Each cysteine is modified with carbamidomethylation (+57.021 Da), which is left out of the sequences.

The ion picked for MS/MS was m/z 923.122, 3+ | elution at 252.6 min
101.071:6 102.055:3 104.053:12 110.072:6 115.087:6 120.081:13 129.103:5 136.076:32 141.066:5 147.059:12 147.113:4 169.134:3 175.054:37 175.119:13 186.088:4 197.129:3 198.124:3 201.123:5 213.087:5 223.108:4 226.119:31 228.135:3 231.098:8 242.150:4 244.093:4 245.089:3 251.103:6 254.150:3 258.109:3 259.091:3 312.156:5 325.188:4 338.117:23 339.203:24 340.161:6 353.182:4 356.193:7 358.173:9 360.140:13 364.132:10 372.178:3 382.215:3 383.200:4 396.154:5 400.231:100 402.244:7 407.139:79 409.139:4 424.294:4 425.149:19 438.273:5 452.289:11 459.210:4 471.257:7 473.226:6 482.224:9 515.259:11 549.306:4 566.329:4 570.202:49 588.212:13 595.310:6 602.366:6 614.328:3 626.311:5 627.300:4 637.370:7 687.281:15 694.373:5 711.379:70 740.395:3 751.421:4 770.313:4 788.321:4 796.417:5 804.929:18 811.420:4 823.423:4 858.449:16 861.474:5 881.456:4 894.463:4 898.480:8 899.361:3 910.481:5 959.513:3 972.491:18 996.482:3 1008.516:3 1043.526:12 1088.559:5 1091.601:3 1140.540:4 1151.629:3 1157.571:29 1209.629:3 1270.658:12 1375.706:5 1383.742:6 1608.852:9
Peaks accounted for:
y1 175.12
y3 400.23
y4 515.26
y5 614.33
y6 711.38
y6^2+ 356.19
y7 858.45
y8 972.49
y9 1043.53
y10 1157.57
y11 1270.66
y12 1383.74
y14 1608.85
y14^2+ 804.93
y15^2+ 861.47
b1 175.05
b2 338.12
b3 425.15
b4 588.21
b5 687.28
y3-NH3 383.20
y10-NH3 1140.54
y14-NH3^2+ 796.42
b3-H2O 407.14
b4-H2O 570.20
b6-H2O 770.31
b7-H2O 899.36
a1 147.06
internal PV-CO 169.13
internal NA 186.09
internal PV 197.13
internal PQ-CO 198.12
internal VT 201.12
internal DP 213.09
internal YS-CO 223.11
internal PQ 226.12
internal IN 228.14
internal TE 231.10
internal QL 242.15
internal YS 251.10
internal EE 259.09
internal PVD 312.16
internal LPQ 339.20
internal TEE 360.14
internal EEL 372.18
internal LPQL 452.29
internal VTEE 459.21
internal TEEL 473.23
internal PQLIN 566.33
internal PQLINA 637.37
immonium Q 101.07
immonium E 102.06
immonium M 104.05
immonium F 120.08
immonium Y 136.08
Hits:
#1 [Carbamyl]-MYSYVTEELPQLINANFPVDPQR (0.99)
Mods: carbamylation on the N-terminus
Theoretical neutral mass: 2766.3323 Da
Share of listed intensity explained: 79%
Bond coverage: 18 of 22
Source protein: S-formylglutathione hydrolase (ESD, P10768)
Protein positions: 120-142
Taxon: Homo sapiens
Measured neutral mass: 2766.344 Da
Residues the ladder does not order: T6-E8, P10-Q11, P21-Q22

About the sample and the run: Organism: Homo sapiens. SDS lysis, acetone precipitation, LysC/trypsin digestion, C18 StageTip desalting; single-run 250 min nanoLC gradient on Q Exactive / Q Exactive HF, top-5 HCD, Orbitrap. Conditions of this sample: material: cell line; strain: SNU119. Protease for the digest: trypsin. Fragmentation used: HCD.